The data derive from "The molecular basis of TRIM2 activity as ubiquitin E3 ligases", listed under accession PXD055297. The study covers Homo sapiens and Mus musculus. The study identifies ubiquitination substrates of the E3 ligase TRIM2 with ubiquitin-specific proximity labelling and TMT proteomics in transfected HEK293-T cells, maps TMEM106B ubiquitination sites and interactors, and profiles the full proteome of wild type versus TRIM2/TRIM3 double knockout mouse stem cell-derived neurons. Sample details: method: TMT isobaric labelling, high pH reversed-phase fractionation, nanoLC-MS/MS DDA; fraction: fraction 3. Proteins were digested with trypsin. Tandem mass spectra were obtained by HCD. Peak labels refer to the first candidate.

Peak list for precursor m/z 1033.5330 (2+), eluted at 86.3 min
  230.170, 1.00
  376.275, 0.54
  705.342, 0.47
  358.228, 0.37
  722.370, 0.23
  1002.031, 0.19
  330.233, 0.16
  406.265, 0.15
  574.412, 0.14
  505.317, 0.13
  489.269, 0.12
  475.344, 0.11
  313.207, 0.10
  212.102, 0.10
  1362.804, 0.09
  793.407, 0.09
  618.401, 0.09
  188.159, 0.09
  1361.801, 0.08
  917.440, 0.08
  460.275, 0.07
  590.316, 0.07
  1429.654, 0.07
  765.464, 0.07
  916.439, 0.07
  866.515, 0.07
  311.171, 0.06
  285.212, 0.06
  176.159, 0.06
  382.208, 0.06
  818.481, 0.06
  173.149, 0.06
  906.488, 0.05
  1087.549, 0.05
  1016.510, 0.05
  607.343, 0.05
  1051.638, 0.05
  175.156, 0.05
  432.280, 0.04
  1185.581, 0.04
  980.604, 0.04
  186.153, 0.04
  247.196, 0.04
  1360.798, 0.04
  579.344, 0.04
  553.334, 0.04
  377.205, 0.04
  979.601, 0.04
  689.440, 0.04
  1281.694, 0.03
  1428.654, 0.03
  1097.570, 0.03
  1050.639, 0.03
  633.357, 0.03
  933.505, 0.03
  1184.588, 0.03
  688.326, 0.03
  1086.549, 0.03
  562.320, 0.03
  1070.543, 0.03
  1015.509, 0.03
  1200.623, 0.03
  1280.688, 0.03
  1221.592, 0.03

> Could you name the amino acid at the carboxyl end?
Lysine, K.

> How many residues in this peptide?
Number of residues: 13.

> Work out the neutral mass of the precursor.
2065.051 Da; that is (m/z − 1.00728) times 2.

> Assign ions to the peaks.
m/z 376.275: y1 +K[TMT6plex]
m/z 475.344: y2 +V
m/z 574.412: y3 +V
m/z 689.440: y4 +D
m/z 818.481: y5 +E
m/z 933.505: y6 +D
m/z 1280.688: y9 +ALY
m/z 377.205: b1 +[TMT6plex]-M[Oxidation]
m/z 460.275: b2-CH4SO
m/z 607.343: b3-CH4SO
m/z 722.370: b4-CH4SO
m/z 793.407: b5-CH4SO
m/z 906.488: b6-CH4SO
m/z 1184.588: b8-CH4SO
m/z 1428.654: b10-CH4SO
m/z 230.170: whole tag
m/z 1185.581: b8-CH4SO 13C
m/z 1281.694: y9 13C

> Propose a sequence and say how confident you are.
[TMT6plex]-M[Oxidation]FFDALYDEDVVK[TMT6plex], 0.99
Apparently also in the isolation window: [TMT6plex]-QMTDPNVALTFLEK[TMT6plex] (2+), giving b2 489.269, y2 505.317, b3 590.316, y3 618.401, b4 705.342, y4 765.464, y5 866.515, b6 916.439, y6 979.601, b7 1015.509, y7 1050.639, b8 1086.549, y10 1360.798